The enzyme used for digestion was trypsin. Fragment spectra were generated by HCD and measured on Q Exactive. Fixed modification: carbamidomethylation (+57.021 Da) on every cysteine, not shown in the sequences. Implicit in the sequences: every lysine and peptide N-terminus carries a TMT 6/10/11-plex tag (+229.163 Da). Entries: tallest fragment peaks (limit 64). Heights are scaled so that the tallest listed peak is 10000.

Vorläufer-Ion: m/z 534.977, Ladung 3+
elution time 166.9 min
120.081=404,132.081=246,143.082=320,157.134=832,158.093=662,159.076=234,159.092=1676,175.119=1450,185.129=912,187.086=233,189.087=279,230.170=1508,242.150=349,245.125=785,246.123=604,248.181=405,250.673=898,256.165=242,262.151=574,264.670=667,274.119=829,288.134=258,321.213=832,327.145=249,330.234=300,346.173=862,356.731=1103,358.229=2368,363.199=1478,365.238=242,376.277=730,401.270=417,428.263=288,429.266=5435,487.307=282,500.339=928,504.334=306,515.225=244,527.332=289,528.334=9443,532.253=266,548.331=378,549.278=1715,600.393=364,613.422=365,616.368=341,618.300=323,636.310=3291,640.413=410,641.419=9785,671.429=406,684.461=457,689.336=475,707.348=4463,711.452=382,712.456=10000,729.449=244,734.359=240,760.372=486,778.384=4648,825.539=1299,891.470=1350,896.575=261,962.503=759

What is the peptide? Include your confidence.
QAVLALAASWTSR (confidence 0.99)

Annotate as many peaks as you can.
143.08: int(AA), 157.13: int(LA-CO), 158.09: y1-NH3, 159.08: int(AS), 159.09: imm. W, 175.12: y1, 185.13: int(LA), 189.09: int(TS), 230.17: tag ion, 245.13: y2-NH3, 246.12: int(SW-CO), 256.17: int(ALA), 262.15: y2, 274.12: int(SW), 288.13: int(WT), 330.23: a1, 346.17: y3-NH3, 358.23: b1, 363.20: y3, 401.27: a2, 429.27: b2, 500.34: a3, 528.33: b3, 532.25: y4-NH3, 549.28: y4, 613.42: a4, 618.30: y5-H2O, 636.31: y5, 641.42: b4, 684.46: a5, 689.34: y6-H2O, 707.35: y6, 712.46: b5, 760.37: y7-H2O, 778.38: y7, 825.54: b6, 891.47: y8, 896.58: b7, 962.50: y9

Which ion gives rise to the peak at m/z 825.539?
The ion b6 accounts for m/z 825.539: the first 6 residues (QAVLAL), charge 1+.

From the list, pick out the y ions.
y1, y2, y3, y4, y5, y6, y7, y8 and y9.

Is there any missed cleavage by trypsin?
Zero missed sites.

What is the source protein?
Actin-related protein 3C (ACTR3C, Q9C0K3), residues 15 to 27 (shared; other genes: 2).